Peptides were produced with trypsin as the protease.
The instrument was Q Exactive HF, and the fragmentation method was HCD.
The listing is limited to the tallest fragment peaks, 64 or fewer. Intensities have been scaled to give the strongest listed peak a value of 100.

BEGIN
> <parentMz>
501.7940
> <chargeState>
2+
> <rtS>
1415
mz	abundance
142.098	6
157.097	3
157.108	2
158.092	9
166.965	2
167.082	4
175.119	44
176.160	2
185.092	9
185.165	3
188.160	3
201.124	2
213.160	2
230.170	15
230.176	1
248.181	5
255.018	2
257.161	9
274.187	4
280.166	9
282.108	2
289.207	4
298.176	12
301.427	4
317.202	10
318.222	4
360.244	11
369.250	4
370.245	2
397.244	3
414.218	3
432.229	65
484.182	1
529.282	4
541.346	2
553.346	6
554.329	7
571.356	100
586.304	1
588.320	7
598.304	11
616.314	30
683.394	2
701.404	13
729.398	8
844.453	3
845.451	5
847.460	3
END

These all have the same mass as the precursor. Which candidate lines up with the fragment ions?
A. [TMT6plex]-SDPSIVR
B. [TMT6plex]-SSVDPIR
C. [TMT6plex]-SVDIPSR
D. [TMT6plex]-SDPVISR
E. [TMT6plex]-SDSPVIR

Answer: A
Matched b and y ion counts: 8 for A, 2 for B, 2 for C, 5 for D and 5 for E.

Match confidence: 99%
Fragment assignments: 175.119 (y1+), 274.187 (y2+), 571.356 (y5+), 317.202 (b1+), 432.229 (b2+), 529.282 (b3+), 616.314 (b4+), 729.398 (b5+), 157.108 (y1-H2O+), 158.092 (y1-NH3+), 257.161 (y2-NH3+), 370.245 (y3-NH3+), 553.346 (y5-H2O+), 554.329 (y5-NH3+), 414.218 (b2-H2O+), 598.304 (b4-H2O+), 289.207 (a1+), 588.320 (a4+), 701.404 (a5+), 157.097 (internal PS-CO), 167.082 (internal PS-H2O), 185.092 (internal PS), 185.165 (internal IV-CO), 201.124 (internal SI), 213.160 (internal IV), 280.166 (internal PSI-H2O), 298.176 (internal PSI), 397.244 (internal PSIV), 230.170 (tag ion)